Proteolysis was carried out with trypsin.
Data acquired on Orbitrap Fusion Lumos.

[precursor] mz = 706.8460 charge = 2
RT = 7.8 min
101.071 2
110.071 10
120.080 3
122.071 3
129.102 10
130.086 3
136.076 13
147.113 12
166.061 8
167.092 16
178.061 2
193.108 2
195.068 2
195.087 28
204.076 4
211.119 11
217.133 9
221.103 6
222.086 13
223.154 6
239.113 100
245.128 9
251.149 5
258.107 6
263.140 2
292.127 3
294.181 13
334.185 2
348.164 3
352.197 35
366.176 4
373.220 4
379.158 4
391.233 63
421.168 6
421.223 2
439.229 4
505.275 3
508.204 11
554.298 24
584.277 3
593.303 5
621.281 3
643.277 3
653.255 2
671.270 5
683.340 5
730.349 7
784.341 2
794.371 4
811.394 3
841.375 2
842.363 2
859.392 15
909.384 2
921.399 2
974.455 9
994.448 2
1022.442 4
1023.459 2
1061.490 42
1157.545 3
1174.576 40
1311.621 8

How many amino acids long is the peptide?
It has 11 residues.

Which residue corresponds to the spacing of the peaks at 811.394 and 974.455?
For a gap of 163.061, the match is tyrosine (Y), with residue mass 163.063.

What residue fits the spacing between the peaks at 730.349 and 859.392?
A residue mass of 129.043, that of glutamate (E), matches the observed gap of 129.043.

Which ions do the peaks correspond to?
147.113: y1, 294.181: y2, 391.233: y3, 554.298: y4, 683.340: y5, 811.394: y6, 974.455: y7, 1061.490: y8, 1174.576: y9, 1311.621: y10, 239.113: b2, 352.197: b3, 439.229: b4, 730.349: b6, 859.392: b7, 129.102: y1-H2O, 130.086: y1-NH3, 373.220: y3-H2O, 794.371: y6-NH3, 1157.545: y9-NH3, 221.103: b2-H2O, 334.185: b3-H2O, 421.223: b4-H2O, 584.277: b5-H2O, 841.375: b7-H2O, 842.363: b7-NH3, 211.119: a2, 217.133: int(PF-CO), 223.154: int(HI-CO), 245.128: int(PF), 251.149: int(HI), 258.107: int(QE), 292.127: int(YQ), 379.158: int(SYQ), 421.168: int(YQE), 508.204: int(SYQE), 101.071: imm(Q), 110.071: imm(H), 120.080: imm(F), 136.076: imm(Y)

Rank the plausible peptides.
THISYQEYPFK (confidence 0.99)

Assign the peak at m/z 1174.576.
m/z 1174.576 is identified as y9, representing the last 9 residues (ISYQEYPFK), charge 1+.

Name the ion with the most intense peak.
The peak at m/z 239.113 is b2: the first 2 residues (TH), charge 1+.

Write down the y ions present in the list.
y1, y2, y3, y4, y5, y6, y7, y8, y9 and y10.

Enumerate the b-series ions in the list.
b2, b3, b4, b6 and b7.